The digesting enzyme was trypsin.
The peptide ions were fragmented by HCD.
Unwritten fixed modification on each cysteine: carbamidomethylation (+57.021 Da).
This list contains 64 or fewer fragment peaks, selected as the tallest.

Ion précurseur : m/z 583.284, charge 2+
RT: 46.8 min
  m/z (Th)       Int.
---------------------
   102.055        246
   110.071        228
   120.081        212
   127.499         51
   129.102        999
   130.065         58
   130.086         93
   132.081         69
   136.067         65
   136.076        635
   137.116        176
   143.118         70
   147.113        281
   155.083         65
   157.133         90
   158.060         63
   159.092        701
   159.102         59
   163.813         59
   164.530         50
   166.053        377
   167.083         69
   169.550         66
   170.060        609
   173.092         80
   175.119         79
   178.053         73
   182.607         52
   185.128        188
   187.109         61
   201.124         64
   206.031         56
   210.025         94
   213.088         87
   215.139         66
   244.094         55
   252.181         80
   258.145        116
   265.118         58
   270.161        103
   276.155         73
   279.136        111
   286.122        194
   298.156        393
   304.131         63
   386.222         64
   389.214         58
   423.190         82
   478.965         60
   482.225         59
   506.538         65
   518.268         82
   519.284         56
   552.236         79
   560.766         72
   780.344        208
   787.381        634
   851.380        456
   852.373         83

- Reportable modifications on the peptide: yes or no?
  Yes: oxidation on M7.

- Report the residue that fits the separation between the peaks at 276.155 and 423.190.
  The residue matching the gap of 147.035 is methionine (M) with oxidation, residue mass 147.035.

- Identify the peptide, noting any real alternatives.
  WKALDEM[+15.9949]EK - 99%

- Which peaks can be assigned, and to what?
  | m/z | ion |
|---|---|
| 102.055 | imm E |
| 129.102 | y1-H2O |
| 130.086 | y1-NH3 |
| 147.113 | y1 |
| 159.092 | imm W |
| 258.145 | y2-H2O |
| 276.155 | y2 |
| 298.156 | b2-NH3 |
| 386.222 | b3 |
| 423.190 | y3 |
| 552.236 | y4 |
| 780.344 | y6 |
| 787.381 | y7-CH4SO |
| 851.380 | y7 |

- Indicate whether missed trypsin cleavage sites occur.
  Number missed: 1, directly after K2.

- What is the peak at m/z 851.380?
  It is y7 at m/z 851.380: the last 7 residues (ALDEMEK), charge 1+.

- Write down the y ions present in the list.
  y1, y2, y3, y4, y6 and y7.

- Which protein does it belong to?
  Paraspeckle component 1 (PSPC1, Q8WXF1), residues 279 to 287.